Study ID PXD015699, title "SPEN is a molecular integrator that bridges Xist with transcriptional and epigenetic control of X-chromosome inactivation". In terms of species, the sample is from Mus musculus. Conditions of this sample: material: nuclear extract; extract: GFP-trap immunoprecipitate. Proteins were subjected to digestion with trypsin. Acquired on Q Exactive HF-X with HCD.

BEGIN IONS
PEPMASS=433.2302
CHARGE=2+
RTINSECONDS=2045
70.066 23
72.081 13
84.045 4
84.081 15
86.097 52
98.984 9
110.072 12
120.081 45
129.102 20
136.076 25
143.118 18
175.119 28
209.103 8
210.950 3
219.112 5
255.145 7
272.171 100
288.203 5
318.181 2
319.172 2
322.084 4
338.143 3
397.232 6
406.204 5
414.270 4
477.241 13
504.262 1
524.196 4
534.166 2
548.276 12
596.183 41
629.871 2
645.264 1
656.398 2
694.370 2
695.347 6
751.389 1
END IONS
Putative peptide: GLFAASGSR 0.99
Mods: none | Precursor mass error: +0.6 ppm | Bond coverage: 6 of 8 | Protein: E3 ubiquitin-protein ligase RLIM (Rlim, Q9WTV7) | Species: Mus musculus | Neutral mass: 864.446 Da | Stretches of unproven order: G1-L2, G7-S8
Fragment matches: y1 (175.12), y3 (319.17), y4 (406.20), y5 (477.24), y6 (548.28), y7 (695.35), b3 (318.18), a2 (143.12), L/I immonium (86.10), F immonium (120.08)